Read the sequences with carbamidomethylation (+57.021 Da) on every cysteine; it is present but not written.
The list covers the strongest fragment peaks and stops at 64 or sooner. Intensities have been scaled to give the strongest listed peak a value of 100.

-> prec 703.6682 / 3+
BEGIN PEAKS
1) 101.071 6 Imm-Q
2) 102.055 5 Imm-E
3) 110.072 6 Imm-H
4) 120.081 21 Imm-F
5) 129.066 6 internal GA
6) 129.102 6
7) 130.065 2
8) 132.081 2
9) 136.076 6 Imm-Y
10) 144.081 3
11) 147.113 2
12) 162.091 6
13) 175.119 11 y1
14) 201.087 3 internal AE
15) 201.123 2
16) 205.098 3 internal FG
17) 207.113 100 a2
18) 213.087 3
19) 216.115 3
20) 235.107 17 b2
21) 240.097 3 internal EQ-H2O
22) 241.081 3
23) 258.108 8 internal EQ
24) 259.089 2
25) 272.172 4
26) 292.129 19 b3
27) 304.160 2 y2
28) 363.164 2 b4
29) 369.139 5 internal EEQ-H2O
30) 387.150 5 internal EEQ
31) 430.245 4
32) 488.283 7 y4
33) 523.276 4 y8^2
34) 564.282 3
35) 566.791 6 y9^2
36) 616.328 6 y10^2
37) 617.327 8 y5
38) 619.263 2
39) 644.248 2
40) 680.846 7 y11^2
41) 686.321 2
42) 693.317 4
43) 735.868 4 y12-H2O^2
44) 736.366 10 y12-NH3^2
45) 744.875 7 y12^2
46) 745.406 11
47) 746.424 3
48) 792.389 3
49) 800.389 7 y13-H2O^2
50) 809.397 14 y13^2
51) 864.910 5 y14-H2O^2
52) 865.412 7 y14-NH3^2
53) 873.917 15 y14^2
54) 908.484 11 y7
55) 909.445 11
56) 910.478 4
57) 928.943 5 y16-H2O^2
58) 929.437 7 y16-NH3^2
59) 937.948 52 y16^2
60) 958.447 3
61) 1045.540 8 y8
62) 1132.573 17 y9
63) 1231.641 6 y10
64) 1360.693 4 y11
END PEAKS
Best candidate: SFGAEEQEVSHYKEALER (0.99)
PTMs: none
Elemental formula: C91H137N25O33
Mass error: +0.8 ppm
Explained intensity: 83%
Cleavages seen: 14 of 17
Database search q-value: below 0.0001
Protein match: Antigen peptide transporter 2 (Tap2, P36371)
Species: Mus musculus
Order not shown by the fragments: S1-F2, Y12-K13, A15-L16

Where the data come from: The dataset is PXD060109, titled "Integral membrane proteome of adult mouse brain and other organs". The sample was sourced from Mus musculus. The protein sample was treated with trypsin for digestion.